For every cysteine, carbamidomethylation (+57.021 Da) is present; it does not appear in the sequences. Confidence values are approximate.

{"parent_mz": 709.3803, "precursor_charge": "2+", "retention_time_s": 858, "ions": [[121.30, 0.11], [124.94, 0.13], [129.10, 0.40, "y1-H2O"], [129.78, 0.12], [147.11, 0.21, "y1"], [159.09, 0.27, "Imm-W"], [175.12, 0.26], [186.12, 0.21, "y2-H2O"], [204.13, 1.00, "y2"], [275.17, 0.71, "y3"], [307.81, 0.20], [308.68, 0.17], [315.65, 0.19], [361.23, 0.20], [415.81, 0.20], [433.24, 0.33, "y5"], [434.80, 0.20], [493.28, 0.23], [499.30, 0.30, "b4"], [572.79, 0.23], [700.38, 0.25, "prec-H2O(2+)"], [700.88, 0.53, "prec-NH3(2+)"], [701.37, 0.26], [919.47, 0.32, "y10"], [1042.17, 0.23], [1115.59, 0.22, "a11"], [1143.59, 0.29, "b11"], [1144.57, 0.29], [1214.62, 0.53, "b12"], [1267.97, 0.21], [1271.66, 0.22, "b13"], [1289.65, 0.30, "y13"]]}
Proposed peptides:
#1 KRVDATAGWSAAGK | highly likely
Mods: none | Theoretical neutral mass: 1416.7474 Da | Precursor mass error: -0.9 ppm | Bond coverage: 6 of 13 | Source protein: Cleavage and polyadenylation specificity factor subunit 1 (CPSF1, Q10570) | Protein positions: 422-435 | Precursor neutral mass: 1416.746 Da | Order not shown by the fragments: R2-D4, A5-W9, S10-A11

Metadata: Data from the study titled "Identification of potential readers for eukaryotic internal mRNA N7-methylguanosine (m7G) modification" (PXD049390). Source species: Homo sapiens. The sample: strain: HepG2; material: cell lysate; extract: biotinylated RNA probe streptavidin pull-down; fraction: gel band 02. The protease here was trypsin. Note that the instrument was Orbitrap Fusion Lumos.